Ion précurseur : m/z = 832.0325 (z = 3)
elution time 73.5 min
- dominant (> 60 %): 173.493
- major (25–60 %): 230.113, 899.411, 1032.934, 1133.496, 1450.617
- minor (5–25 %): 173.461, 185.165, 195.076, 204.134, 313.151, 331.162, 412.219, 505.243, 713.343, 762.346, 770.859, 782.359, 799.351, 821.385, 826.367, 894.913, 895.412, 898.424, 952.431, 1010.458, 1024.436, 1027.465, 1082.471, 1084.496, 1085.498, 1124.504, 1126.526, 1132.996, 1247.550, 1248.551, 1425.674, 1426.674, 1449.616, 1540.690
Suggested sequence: TQTVC[Carboxymethyl]DFTN[Deamidated]GELVQHQEWDGK
Probability correct: 98%
Modifications: carboxymethylation on C5 and deamidation on N9
Elemental formula: C106H156N28O40S
Monoisotopic mass: 2493.0754 Da
Explained intensity: 65%
Bond coverage: 14 of 20
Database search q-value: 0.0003
Fragment annotation:
y19(2+) isotope	1133.496
b2	230.113
y17(2+)	1032.934
b13-NH3	1450.617
y7	899.411
y19(2+)	1132.996
b3-H2O	313.151
y13(2+)	770.859
y15(2+) isotope	895.412
y14(2+)	821.385
b3	331.162
y18(2+)	1082.471
y2	204.134
y9	1126.526
y12 isotope	1426.674
y6	762.346
y8	1027.465
y12	1425.674
y12(2+)	713.343
y13	1540.690
b4-H2O	412.219
b13-H2O	1449.616
y17-NH3(2+)	1024.436
y16(2+)	952.431
y4	505.243
prec-NH3(3+)	826.367
prec(2+)	1247.550
y15(2+)	894.913

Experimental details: Organism(s): Sus scrofa. Sample details: material: vocal fold; treatment: decellularized. The protease used was trypsin. The spectra were recorded on Orbitrap Fusion.